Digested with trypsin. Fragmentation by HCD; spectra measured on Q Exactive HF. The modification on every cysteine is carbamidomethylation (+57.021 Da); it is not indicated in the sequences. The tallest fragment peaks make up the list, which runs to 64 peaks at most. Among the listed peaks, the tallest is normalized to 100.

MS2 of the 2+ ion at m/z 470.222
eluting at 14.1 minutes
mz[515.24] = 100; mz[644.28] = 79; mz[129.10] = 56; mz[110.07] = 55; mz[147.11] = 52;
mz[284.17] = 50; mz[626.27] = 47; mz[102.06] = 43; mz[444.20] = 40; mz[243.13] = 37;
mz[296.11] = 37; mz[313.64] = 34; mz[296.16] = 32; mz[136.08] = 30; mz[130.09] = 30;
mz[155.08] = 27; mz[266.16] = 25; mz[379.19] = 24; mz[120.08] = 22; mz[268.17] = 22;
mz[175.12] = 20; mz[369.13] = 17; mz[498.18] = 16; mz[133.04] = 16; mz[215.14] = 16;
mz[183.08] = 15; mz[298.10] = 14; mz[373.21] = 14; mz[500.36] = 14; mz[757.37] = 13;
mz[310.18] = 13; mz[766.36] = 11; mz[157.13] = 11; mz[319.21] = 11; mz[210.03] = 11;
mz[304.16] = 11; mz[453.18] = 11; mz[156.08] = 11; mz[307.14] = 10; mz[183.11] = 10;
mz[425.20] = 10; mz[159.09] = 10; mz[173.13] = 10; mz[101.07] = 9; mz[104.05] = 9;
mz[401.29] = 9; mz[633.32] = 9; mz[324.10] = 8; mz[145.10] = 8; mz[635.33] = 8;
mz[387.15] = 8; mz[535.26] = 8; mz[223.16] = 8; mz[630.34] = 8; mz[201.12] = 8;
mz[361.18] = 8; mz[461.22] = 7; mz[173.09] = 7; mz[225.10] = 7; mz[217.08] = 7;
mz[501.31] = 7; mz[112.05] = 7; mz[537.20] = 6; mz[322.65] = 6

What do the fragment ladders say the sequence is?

Precursor (2+) at m/z 470.222: neutral mass 938.429 Da.

y series read C-terminus first; origin at water plus a proton (19.018):
y1 147.11: +128.09 = K
y2 284.17: +137.06 = H
y3 444.20: +160.03 = C(+57.02)
y4 515.24: +71.04 = A
y5 644.28: +129.04 = E
y6 757.37: +113.09 = L/I
Subtracting the last y ion from MH+: 182.07 = a stretch of undetermined residues

Starting from a proton (1.007), the b series reads from the N-terminus:
b(n) 183.08: +182.07 = a stretch of undetermined residues
b(n) 296.16: +113.08 = L/I
b(n) 425.20: +129.04 = E

Together the steps give [182.07]LEACHK, with each open stretch written as its mass. L = Leu or Ile.

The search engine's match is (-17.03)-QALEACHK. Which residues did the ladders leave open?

182.07: (-17.03)-QA, 182.069 by calculation
Calculated mass 938.428 Da; observed 938.429 Da.

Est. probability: 0.99
Fragment ions: immonium Q = 101.07, immonium E = 102.06, immonium H = 110.07, y1-H2O = 129.10, y1-NH3 = 130.09, immonium C(cam) = 133.04, y1 = 147.11, a2 = 155.08, b2 = 183.08, internal-LE-CO = 215.14, internal-LE = 243.13, y2-H2O = 266.16, a3 = 268.17, y2 = 284.17, b3 = 296.16, internal-CH = 298.10, y5-H2O++ = 313.64, y5++ = 322.65, internal-ACH = 369.13, y6++ = 379.19, b4 = 425.20, y3 = 444.20, prec-H2O++ = 461.22, internal-EACH = 498.18, y4 = 515.24, y5-H2O = 626.27, y5 = 644.28, y6 = 757.37